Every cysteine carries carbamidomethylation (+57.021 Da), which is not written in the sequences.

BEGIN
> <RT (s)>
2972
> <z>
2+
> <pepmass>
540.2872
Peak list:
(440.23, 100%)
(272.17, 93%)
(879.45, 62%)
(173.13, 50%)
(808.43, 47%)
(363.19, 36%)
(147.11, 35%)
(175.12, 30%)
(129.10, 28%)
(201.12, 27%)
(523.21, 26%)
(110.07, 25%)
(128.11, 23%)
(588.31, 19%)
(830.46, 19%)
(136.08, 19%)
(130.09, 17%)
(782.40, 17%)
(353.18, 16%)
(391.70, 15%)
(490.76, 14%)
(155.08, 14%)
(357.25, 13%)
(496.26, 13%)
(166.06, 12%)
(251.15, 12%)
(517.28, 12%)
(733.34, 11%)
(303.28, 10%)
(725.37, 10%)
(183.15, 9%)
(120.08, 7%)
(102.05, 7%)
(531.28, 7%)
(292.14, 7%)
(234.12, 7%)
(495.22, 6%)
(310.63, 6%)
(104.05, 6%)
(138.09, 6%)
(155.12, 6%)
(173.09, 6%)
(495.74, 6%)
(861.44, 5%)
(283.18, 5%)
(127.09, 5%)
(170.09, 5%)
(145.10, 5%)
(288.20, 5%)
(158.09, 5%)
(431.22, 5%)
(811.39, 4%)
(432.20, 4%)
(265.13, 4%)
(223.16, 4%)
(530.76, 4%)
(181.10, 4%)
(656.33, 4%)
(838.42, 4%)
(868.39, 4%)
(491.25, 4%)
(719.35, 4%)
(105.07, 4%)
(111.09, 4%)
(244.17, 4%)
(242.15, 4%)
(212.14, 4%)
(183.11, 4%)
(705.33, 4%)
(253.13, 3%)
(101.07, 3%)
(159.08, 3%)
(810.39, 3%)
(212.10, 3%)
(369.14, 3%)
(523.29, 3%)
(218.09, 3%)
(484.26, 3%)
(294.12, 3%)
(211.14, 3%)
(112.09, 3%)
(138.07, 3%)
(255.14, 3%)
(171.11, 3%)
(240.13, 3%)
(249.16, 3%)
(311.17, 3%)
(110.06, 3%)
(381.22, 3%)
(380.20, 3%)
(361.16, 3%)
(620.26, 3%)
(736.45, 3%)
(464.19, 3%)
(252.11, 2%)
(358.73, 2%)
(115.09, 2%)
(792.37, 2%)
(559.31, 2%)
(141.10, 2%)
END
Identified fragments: 110.07 [Imm-H], 127.09 [PG-CO internal], 129.10 [y1-H2O], 130.09 [y1-NH3], 147.11 [y1], 155.08 [PG internal], 173.13 [a2], 183.11 [b2-H2O], 183.15 [PI-CO internal], 201.12 [b2], 211.14 [PI internal], 292.14 [PGH internal], 357.25 [y3], 363.19 [y6²⁺], 369.14 [HAC internal], 391.70 [y7²⁺], 440.23 [y8²⁺], 490.76 [y9²⁺], 517.28 [y4], 523.21 [PGHAC internal], 531.28 [prec-H2O²⁺], 588.31 [y5], 620.26 [PGHACP internal], 725.37 [y6], 782.40 [y7], 879.45 [y8]
Candidate peptides:
1. VTPGHACPIK, high
Mods: only the fixed ones | Calculated monoisotopic mass: 1078.5593 Da | Error: +0.5 ppm | Matched intensity: 50% | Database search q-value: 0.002 | Organism: Homo sapiens | Precursor neutral mass: 1078.560 Da | Order not shown by the fragments: P8-I9

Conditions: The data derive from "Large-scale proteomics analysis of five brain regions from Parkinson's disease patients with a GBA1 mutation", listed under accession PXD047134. Sample from Homo sapiens. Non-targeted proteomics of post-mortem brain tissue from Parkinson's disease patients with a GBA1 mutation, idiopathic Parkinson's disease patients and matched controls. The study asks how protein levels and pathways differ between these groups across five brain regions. Digestion protease: trypsin. Mass spectrometer: Q Exactive HF. Fragmentation method: HCD.